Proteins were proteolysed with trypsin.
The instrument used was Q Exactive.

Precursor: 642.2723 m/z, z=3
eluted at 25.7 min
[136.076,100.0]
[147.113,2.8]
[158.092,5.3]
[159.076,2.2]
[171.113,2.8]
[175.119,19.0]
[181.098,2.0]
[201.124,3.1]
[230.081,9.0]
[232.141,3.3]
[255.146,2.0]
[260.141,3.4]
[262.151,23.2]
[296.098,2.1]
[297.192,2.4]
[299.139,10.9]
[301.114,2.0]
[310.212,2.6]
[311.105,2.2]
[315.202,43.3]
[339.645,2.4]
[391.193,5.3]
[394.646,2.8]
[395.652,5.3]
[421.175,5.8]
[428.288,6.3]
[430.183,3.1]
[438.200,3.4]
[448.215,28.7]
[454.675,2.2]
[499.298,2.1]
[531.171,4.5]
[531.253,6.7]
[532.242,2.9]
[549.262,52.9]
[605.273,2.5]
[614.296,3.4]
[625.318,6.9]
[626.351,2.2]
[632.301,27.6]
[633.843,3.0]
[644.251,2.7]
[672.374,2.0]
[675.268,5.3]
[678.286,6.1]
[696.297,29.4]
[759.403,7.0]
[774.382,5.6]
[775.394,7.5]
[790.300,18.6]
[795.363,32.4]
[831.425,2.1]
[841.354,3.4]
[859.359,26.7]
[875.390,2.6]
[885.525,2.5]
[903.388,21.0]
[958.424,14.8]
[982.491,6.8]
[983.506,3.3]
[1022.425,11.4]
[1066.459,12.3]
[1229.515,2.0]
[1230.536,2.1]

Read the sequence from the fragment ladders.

Precursor record: m/z 642.2723 | charge 3+ | neutral mass 1923.795 Da.

y ladder, starting at 19.018 for water plus a proton, read from the C-terminus:
y1 175.119: +156.101 = R
y2 262.151: +87.032 = S
y3 391.193: +129.042 = E
y4 448.215: +57.022 = G
y5 549.262: +101.047 = T
y6 696.297: +147.035 = M(+15.99)
y7 859.359: +163.062 = Y
y8 1022.425: +163.066 = Y
Mass difference, last y ion to MH+: 902.38 = residues left unassigned

b series, N-terminal residue first, counted from a proton (1.007):
b2 260.141: +259.134 = a gap that could be K + M
b ion 675.268: +415.127 = residues left unassigned
b ion 790.300: +115.032 = D
b ion 903.388: +113.088 = L/I
b ion 1066.459: +163.071 = Y
b ion 1229.515: +163.056 = Y

So far the sequence reads <259.134><415.127>DLYYM[Oxidation]TGESR, with masses in place of the unread parts. L stands for leucine or isoleucine, which have the same mass.

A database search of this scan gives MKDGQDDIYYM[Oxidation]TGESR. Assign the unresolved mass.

MK accounts for the 259.134 gap (calc. 259.135).
DGQD accounts for the 415.127 gap (calc. 415.134).
Whole peptide: calculated 1923.798 Da, measured 1923.795.

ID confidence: confident
Marked peaks: imm Y at 136.076; y1-NH3 at 158.092; internal TG at 159.076; y1 at 175.119; b2 at 260.141; y2 at 262.151; internal DGQ at 301.114; internal YM[Oxidation] at 311.105; y6-H2O++ at 339.645; y3 at 391.193; b7++ at 395.652; y7-H2O++ at 421.175; y7++ at 430.183; y4 at 448.215; y5-H2O at 531.253; y5-NH3 at 532.242; y5 at 549.262; y6-CH4SO at 632.301; b6 at 675.268; y6-H2O at 678.286; y6 at 696.297; b7 at 790.300; y7-CH4SO at 795.363; y7-H2O at 841.354; y7 at 859.359; a8 at 875.390; b8 at 903.388; y8-CH4SO at 958.424; y8 at 1022.425; b9 at 1066.459; b10 at 1229.515